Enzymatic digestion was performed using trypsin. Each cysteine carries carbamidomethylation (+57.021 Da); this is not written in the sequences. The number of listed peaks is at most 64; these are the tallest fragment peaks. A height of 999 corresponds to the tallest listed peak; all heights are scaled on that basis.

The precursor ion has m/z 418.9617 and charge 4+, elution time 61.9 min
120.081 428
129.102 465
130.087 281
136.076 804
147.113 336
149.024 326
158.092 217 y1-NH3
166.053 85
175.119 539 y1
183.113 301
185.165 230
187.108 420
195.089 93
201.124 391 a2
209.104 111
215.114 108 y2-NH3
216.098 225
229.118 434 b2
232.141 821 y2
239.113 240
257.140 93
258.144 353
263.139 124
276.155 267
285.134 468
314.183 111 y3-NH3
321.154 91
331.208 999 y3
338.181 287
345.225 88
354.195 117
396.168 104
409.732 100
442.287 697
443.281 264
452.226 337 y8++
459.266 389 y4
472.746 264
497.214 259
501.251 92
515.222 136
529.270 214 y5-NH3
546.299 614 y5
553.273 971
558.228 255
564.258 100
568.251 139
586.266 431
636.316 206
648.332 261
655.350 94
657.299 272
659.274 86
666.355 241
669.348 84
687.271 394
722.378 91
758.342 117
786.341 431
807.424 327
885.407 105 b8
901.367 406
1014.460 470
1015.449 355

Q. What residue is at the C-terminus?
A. R (arginine).

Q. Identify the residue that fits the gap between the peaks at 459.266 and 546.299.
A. Spacing 87.033 -> serine (S), residue mass 87.032.

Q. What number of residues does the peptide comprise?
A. Peptide length = 15 residues.

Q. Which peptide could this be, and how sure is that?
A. IDVGDRNDEISQVGR
Posterior probability: 99%
Apparently also in the isolation window: HFETALTNYR (3+), giving b2 285.134, y2 338.181, b4 515.222, y4 553.273, b5 586.266, y5 666.355